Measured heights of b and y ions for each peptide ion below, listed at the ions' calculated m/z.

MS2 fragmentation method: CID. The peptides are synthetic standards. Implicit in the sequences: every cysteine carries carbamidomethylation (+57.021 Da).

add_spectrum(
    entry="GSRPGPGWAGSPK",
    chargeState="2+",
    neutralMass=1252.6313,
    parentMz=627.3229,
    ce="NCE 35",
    mass_to_charge=[244.166, 301.162, 323.171, 331.198, 388.219, 398.198, 398.215, 400.208, 428.719, 433.717, 455.236, 459.256, 462.228, 477.246, 505.744, 552.289, 554.270, 555.296, 598.812, 609.310, 645.336, 702.357, 795.390, 799.410, 856.431, 866.427, 923.448, 953.484, 1010.480, 1107.533, 1109.585, 1196.617],
    intensity=[27, 22, 1, 5, 4, 2, 2, 2, 2, 3, 6, 13, 3, 6, 7, 4, 7, 7, 4, 100, 2, 1, 21, 4, 2, 19, 12, 49, 73, 3, 1, 1],
    assignment=["y2", "b3", "y6^2+", "y3", "y4", "b8^2+", "b4", "y8^2+", "y9^2+", "b9^2+", "b5", "y5", "b10^2+", "y10^2+", "b11^2+", "b6", "b12^2+", "y11^2+", "y12^2+", "b7", "y6", "y7", "b8", "y8", "y9", "b9", "b10", "y10", "b11", "b12", "y11", "y12"]
)

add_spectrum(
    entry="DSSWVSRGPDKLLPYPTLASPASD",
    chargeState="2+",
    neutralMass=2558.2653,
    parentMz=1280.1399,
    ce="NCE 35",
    mass_to_charge=[389.167, 476.178, 476.199, 547.236, 575.246, 660.320, 662.278, 664.833, 761.368, 818.379, 842.943, 851.433, 858.420, 871.454, 875.401, 949.505, 950.484, 972.453, 993.021, 1007.026, 1021.484, 1042.544, 1042.555, 1086.060, 1087.480, 1118.536, 1134.587, 1135.594, 1170.105, 1179.110, 1213.621, 1215.575, 1222.626, 1231.620, 1328.659, 1344.705, 1441.743, 1472.800, 1538.796, 1587.826, 1684.879, 1701.859, 1741.901, 1798.912, 1898.002, 1899.960, 1985.034],
    intensity=[4, 4, 4, 1, 1, 2, 1, 1, 1, 11, 1, 1, 25, 1, 4, 3, 2, 10, 6, 5, 4, 11, 11, 19, 75, 55, 2, 2, 9, 8, 30, 10, 100, 27, 18, 2, 86, 37, 3, 2, 6, 32, 6, 1, 1, 2, 3],
    assignment=["y4", "b4", "y5", "y6", "b5", "y7", "b6", "b12^2+", "y8", "b7", "y16^2+", "b15^2+", "y9", "y17^2+", "b8", "y18^2+", "b17^2+", "b9", "y19^2+", "b18^2+", "y10", "b19^2+", "y20^2+", "b20^2+", "b10", "y11", "b21^2+", "y21^2+", "b22^2+", "y22^2+", "b23^2+", "b11", "y23^2+", "y12", "b12", "y13", "b13", "y14", "b14", "y15", "y16", "b15", "y17", "b16", "y18", "b17", "y19"]
)

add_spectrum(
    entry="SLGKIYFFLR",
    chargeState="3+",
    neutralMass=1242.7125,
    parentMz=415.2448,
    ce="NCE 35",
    mass_to_charge=[144.605, 175.119, 193.624, 201.123, 218.139, 250.166, 258.145, 288.203, 291.674, 331.697, 373.205, 386.240, 405.231, 429.747, 435.271, 478.766, 493.795, 499.324, 535.308, 578.847, 582.340, 662.387, 745.403, 809.456, 858.487, 956.524],
    intensity=[1, 4, 1, 100, 11, 1, 1, 33, 24, 21, 11, 13, 32, 1, 85, 8, 3, 7, 1, 36, 42, 25, 10, 11, 16, 1],
    assignment=["y2^2+", "y1", "b4^2+", "b2", "y3^2+", "b5^2+", "b3", "y2", "y4^2+", "b6^2+", "y5^2+", "b4", "b7^2+", "y6^2+", "y3", "b8^2+", "y7^2+", "b5", "b9^2+", "y9^2+", "y4", "b6", "y5", "b7", "y6", "b8"]
)

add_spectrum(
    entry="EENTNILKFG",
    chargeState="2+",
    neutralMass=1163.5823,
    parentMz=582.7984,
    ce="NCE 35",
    mass_to_charge=[223.108, 259.092, 289.189, 351.203, 373.135, 453.756, 464.287, 471.748, 474.183, 518.277, 545.282, 577.371, 588.226, 691.414, 701.310, 792.461, 814.394, 906.504, 942.489, 1035.547, 1089.557],
    intensity=[64, 4, 1, 100, 2, 9, 77, 8, 4, 2, 29, 2, 1, 17, 24, 8, 43, 16, 65, 1, 1],
    assignment=["y2", "b2", "y5^2+", "y3", "b3", "y8^2+", "y4", "b8^2+", "b4", "y9^2+", "b9^2+", "y5", "b5", "y6", "b6", "y7", "b7", "y8", "b8", "y9", "b9"]
)

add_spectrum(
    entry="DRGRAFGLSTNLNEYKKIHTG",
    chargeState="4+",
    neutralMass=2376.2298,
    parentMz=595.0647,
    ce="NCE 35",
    mass_to_charge=[177.087, 186.103, 214.119, 228.478, 235.126, 243.133, 254.133, 272.135, 278.166, 314.146, 329.157, 342.214, 352.185, 354.521, 363.861, 392.535, 401.556, 423.745, 427.230, 430.230, 437.238, 439.570, 468.244, 473.253, 485.258, 488.267, 502.263, 511.259, 531.278, 545.288, 555.325, 556.295, 558.965, 588.299, 607.988, 608.311, 631.667, 644.841, 651.010, 658.852, 683.420, 683.701, 688.704, 701.863, 703.363, 709.375, 734.391, 752.891, 754.742, 760.385, 766.384, 768.073, 837.944, 846.483, 847.916, 873.469, 911.478, 911.963, 946.997, 960.501, 975.526, 1025.047, 1032.553, 1053.558, 1061.549, 1089.569, 1101.082, 1151.606, 1202.653],
    intensity=[3, 1, 1, 3, 2, 4, 2, 4, 3, 7, 3, 5, 3, 1, 1, 2, 3, 21, 7, 8, 8, 5, 4, 8, 8, 10, 16, 22, 22, 22, 30, 42, 17, 72, 3, 3, 27, 69, 16, 7, 71, 33, 18, 48, 17, 16, 57, 27, 6, 8, 100, 30, 2, 15, 27, 5, 7, 7, 4, 3, 6, 1, 2, 1, 1, 3, 1, 1, 1],
    assignment=["y2", "b5^3+", "y4^2+", "y6^3+", "b6^3+", "b4^2+", "b7^3+", "b2", "y5^2+", "y3", "b3", "y6^2+", "b6^2+", "b10^3+", "y9^3+", "b11^3+", "y10^3+", "y7^2+", "y4", "b12^3+", "b8^2+", "y11^3+", "b13^3+", "y12^3+", "b4", "y8^2+", "y13^3+", "b14^3+", "b10^2+", "y9^2+", "y5", "b5", "y15^3+", "b11^2+", "y16^3+", "b16^3+", "y17^3+", "b12^2+", "b17^3+", "y11^2+", "y6", "y18^3+", "b18^3+", "b13^2+", "b6", "y12^2+", "b19^3+", "y13^2+", "y20^3+", "b7", "b14^2+", "b20^3+", "y15^2+", "y7", "b15^2+", "b8", "y16^2+", "b16^2+", "y17^2+", "b9", "y8", "y18^2+", "b18^2+", "y19^2+", "b10", "y9", "b19^2+", "b20^2+", "y10"]
)

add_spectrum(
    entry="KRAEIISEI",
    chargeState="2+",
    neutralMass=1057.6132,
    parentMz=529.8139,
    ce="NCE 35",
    mass_to_charge=[243.145, 261.145, 285.203, 299.687, 348.177, 356.229, 356.240, 399.745, 461.261, 464.267, 465.766, 485.283, 574.345, 598.367, 703.387, 711.451, 774.424, 798.483, 927.526, 930.525],
    intensity=[20, 6, 3, 1, 15, 7, 7, 11, 6, 100, 1, 8, 2, 20, 1, 90, 1, 22, 17, 3],
    assignment=["b4^2+", "y2", "b2", "b5^2+", "y3", "b6^2+", "b3", "b7^2+", "y4", "b8^2+", "y8^2+", "b4", "y5", "b5", "y6", "b6", "y7", "b7", "b8", "y8"]
)

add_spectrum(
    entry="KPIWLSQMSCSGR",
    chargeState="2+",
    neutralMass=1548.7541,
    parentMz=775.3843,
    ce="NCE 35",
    mass_to_charge=[226.155, 232.140, 319.172, 339.239, 363.221, 413.171, 427.250, 479.203, 513.229, 525.318, 536.286, 566.235, 606.268, 616.302, 638.402, 662.810, 688.328, 697.276, 711.337, 725.434, 825.334, 853.493, 912.366, 984.534, 1025.450, 1071.566, 1211.530, 1231.596, 1318.628, 1324.614, 1375.650, 1421.666],
    intensity=[3, 1, 3, 10, 1, 4, 2, 7, 4, 25, 1, 23, 5, 2, 38, 6, 2, 19, 61, 13, 21, 9, 94, 9, 64, 5, 100, 3, 1, 34, 8, 27],
    assignment=["b2", "y2", "y3", "b3", "b6^2+", "y7^2+", "b7^2+", "y4", "y9^2+", "b4", "b9^2+", "y5", "y10^2+", "b10^2+", "b5", "y11^2+", "b12^2+", "y6", "y12^2+", "b6", "y7", "b7", "y8", "b8", "y9", "b9", "y10", "b10", "b11", "y11", "b12", "y12"]
)